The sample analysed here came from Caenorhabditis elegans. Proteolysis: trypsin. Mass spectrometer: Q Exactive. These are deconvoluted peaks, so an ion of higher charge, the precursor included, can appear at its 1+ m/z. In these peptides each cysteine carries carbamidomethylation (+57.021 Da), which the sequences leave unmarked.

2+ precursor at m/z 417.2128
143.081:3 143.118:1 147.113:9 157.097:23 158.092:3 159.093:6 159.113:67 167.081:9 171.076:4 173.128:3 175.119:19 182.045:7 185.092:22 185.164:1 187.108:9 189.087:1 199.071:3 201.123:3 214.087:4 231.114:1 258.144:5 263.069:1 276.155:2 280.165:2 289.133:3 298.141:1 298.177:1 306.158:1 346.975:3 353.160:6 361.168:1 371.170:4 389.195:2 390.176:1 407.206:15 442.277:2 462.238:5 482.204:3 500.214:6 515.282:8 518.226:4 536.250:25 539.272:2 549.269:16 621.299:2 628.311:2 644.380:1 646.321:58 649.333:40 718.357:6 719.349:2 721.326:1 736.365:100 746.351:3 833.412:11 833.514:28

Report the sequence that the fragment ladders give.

The precursor appears at m/z 417.2128 with charge 2+; its neutral mass is 832.411 Da.

y fragments, read from the C-terminus, starting with one water and one proton (19.018):
y1 175.119: +156.101 = R
y2 306.158: +131.039 = M
y3 407.206: +101.048 = T
y4 536.250: +129.044 = E
y5 649.333: +113.083 = L/I
y6 736.365: +87.032 = S
From the final y ion to the whole peptide (MH+): 97.05 = P

b ladder, starting at 1.007 for a proton, read from the N-terminus:
b2 185.092: +184.085 = a gap that may be P + S (this step gives no order)
b3 298.177: +113.085 = L/I

The matched sequence, PSLETMR, has a theoretical mass of 832.411 Da. The mass differences alone cannot distinguish L from I.

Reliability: 99%
Interpreted peaks:
157.097 a2+
158.092 y1-NH3+
167.081 b2-H2O+
173.128 int. SL-CO
175.119 y1+
185.092 b2+
201.123 int. SL
280.165 b3-H2O+
289.133 y2-NH3+
298.177 b3+
306.158 y2+
389.195 y3-H2O+
390.176 y3-NH3+
407.206 y3+
536.250 y4+
649.333 y5+
718.357 y6-H2O+
736.365 y6+
833.412 precursor+